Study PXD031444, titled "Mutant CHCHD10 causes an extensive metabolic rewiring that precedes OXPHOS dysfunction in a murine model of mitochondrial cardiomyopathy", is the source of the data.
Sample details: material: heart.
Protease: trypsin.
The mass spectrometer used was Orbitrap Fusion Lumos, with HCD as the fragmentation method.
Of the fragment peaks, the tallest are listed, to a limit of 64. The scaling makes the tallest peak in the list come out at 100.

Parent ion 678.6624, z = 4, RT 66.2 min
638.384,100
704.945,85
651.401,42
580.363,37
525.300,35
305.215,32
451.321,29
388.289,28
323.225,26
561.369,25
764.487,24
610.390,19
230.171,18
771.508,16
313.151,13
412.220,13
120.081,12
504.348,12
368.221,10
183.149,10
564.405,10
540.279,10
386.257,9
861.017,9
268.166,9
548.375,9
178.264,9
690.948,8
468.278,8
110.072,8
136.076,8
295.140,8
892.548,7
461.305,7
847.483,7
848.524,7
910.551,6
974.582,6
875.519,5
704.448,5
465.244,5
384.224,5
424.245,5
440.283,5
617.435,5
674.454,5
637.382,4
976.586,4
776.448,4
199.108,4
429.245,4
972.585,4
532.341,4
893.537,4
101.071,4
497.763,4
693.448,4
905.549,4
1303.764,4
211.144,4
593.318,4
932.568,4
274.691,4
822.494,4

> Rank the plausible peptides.
1) [TMTpro]-YGIPIGAK[TMTpro]PTNVQLAK[TMTpro]E (0.99)

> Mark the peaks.
b3 (638.38); b8^2 (704.95); y3 (651.40); y2 (580.36); b2 (525.30); intact tag (305.22); internal GAK[TMTpro] (561.37); y4 (764.49); a3 (610.39); internal PIGAK[TMTpro] (771.51); internal PTN (313.15); internal PTNV (412.22); internal AK[TMTpro] (504.35); internal IP-CO (183.15); internal PTNVQ (540.28); b11^2 (861.02); internal GIP (268.17); b1 (468.28); imm Y (136.08); internal PTN-H2O (295.14); y5 (892.55); b5 (848.52); b12^2 (910.55); b13^2 (974.58); y5-NH3 (875.52); a1 (440.28); internal LAK[TMTpro] (617.44); internal IGAK[TMTpro] (674.45); b7 (976.59); internal PT (199.11); imm Q (101.07); b6 (905.55); y9 (1303.76); internal IP (211.14); y12^2 (932.57)

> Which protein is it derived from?
von Willebrand factor A domain-containing protein 8 (Vwa8, Q8CC88), residues 1022 to 1038.

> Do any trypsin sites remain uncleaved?
Missed sites: 1, after K16.

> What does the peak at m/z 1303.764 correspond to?
m/z 1303.764, ion y9, the last 9 residues (PTNVQLAKE), charge 1+.

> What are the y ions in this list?
y2, y3, y4, y5, y9 and y12.